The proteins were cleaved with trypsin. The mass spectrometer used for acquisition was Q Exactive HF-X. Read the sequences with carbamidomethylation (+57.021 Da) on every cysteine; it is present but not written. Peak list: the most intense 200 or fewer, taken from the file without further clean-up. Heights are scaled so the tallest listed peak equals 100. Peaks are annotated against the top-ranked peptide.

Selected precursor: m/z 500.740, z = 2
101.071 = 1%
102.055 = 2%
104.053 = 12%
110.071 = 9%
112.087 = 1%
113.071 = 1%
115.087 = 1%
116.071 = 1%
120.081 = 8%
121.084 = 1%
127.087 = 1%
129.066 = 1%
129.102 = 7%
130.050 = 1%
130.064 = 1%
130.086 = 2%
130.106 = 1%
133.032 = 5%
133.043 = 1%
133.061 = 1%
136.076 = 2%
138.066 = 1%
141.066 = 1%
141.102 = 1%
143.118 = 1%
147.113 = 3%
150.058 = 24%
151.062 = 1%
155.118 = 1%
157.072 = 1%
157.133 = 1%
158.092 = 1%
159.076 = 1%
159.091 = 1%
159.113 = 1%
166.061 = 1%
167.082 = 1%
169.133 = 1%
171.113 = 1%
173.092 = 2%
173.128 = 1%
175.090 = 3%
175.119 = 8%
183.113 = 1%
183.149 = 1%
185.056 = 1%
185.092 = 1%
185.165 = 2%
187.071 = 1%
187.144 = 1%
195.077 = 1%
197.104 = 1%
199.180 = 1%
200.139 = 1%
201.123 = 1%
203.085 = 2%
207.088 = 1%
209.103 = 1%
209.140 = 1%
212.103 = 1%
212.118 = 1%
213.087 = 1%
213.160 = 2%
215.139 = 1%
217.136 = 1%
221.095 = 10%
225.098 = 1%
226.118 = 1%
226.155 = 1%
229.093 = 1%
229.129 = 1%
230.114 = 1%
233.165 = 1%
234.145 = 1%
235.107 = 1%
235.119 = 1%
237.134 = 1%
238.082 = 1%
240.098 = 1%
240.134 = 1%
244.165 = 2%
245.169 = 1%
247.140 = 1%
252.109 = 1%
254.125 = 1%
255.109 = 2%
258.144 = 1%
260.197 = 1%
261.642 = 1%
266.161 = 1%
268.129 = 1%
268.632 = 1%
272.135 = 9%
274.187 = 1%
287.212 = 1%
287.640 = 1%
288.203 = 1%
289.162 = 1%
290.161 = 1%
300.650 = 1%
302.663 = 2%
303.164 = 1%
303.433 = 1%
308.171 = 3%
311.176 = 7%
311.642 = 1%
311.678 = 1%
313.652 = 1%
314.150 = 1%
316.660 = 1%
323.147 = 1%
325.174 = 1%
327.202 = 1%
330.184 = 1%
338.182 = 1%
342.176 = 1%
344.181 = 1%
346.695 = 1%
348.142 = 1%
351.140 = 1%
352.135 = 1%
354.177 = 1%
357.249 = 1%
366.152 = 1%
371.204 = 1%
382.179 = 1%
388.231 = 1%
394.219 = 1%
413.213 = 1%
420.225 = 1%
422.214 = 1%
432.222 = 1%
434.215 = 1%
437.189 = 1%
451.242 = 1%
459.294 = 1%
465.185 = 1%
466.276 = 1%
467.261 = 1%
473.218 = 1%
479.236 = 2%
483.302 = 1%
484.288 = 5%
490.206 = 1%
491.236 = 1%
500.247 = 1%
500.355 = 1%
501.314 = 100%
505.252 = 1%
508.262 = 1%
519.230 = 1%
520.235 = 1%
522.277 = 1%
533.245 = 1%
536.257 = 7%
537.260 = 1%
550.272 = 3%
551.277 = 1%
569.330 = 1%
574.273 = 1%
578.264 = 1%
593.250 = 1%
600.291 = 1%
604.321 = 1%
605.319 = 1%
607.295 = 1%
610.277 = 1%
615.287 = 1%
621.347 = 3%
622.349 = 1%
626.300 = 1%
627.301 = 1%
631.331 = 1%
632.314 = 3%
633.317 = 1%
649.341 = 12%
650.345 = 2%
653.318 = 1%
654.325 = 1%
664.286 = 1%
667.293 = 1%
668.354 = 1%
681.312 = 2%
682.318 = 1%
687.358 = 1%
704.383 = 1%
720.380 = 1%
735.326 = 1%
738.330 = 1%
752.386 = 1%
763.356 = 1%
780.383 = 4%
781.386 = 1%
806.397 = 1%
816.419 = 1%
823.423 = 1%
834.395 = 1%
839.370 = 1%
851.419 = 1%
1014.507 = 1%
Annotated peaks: 150.058 [y1 +M]; 221.095 [y2 +A]; 352.135 [y3 +M]; 171.113 [b2 +VA]; 308.171 [b3 +H]; 422.214 [b4 +N]; 536.257 [b5 +N]; 268.632 [b5 2+]; 649.341 [b6 +L]; 325.174 [b6 2+]; 780.383 [b7 +M]; 851.419 [b8 +A]; 203.085 [y2-H2O]; 290.161 [b3-H2O]; 519.230 [b5-NH3]; 631.331 [b6-H2O]; 632.314 [b6-NH3]; 316.660 [b6-NH3 2+]; 763.356 [b7-NH3]; 382.179 [b7-NH3 2+]; 834.395 [b8-NH3]; 143.118 [a2]; 394.219 [a4]; 508.262 [a5]; 621.347 [a6]; 752.386 [a7]; 823.423 [a8]; 209.103 [internal AH]; 229.093 [internal NN]; 252.109 [internal HN]; 323.147 [internal AHN]; 342.176 [internal NNL]; 366.152 [internal HNN]; 437.189 [internal AHNN]; 473.218 [internal NNLM]; 479.236 [internal HNNL]; 104.053 [M immonium]; 110.071 [H immonium]; 151.062 [y1 13C]; 520.235 [b5-NH3 13C]; 537.260 [b5 13C]; 622.349 [a6 13C]; 633.317 [b6-NH3 13C]; 650.345 [b6 13C]; 781.386 [b7 13C]
Proposed sequence: VAHNNLMAM
Confidence: 99%
Also possible: none found
Chemical formula: C41H69N13O12S2
Calculated mass: 999.4630 Da
Matched intensity: 32%
Bond coverage: 7 of 8
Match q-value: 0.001
Specificity: one end was not made by the enzyme